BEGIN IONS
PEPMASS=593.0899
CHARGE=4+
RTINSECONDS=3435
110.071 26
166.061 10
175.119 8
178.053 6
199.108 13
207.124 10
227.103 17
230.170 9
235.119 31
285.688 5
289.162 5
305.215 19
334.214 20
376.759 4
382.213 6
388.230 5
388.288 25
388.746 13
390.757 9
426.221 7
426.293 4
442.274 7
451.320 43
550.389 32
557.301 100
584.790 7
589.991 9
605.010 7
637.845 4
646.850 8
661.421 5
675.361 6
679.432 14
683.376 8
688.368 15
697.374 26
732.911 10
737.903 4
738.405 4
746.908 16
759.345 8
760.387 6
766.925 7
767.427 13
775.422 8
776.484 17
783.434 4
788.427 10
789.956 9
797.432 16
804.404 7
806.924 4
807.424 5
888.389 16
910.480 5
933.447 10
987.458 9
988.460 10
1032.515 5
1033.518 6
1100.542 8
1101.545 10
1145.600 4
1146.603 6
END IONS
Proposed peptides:
1) EAERK[TMTpro]TWSTVTPEVK[TMTpro] 99%
Modifications: a TMTpro tag on K5 and a TMTpro tag on K15
Calculated monoisotopic mass: 2368.3248 Da
Precursor mass error: +2.4 ppm
Intensity explained: 32%
Bonds covered: 7 of 14
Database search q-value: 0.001
Source protein: Titin (Ttn, A2ASS6)
Assigned peaks:
305.22  intact tag
388.75  y4++
451.32  y1
550.39  y2
637.85  b8-H2O++
646.85  b8++
661.42  y3-H2O
679.43  y3
688.37  b9-H2O++
697.37  b9++
737.90  b10-H2O++
738.41  b10-H2O++ isotope
746.91  b10++
776.48  y4
788.43  b11-H2O++
797.43  b11++
910.48  b13++

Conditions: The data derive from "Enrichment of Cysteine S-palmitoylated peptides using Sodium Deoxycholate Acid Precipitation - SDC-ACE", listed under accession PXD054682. The study's record names Acyrthosiphon pisum and Mus musculus. Sample conditions: material: tissue membrane protein fraction (pooled TMT mix of six tissues); tmt channels: kidney, heart, brain, liver, brown adipose tissue, white adipose tissue (2 replicates each), tissue mixture; extract: SDC-ACE enriched de-palmitoylated peptides; method: TMTpro labelling, high pH RP fractionation, Orbitrap Exploris 480, HCD; fraction: high pH fraction 04. Peptides were generated by digestion with trypsin. Fragmentation | HCD.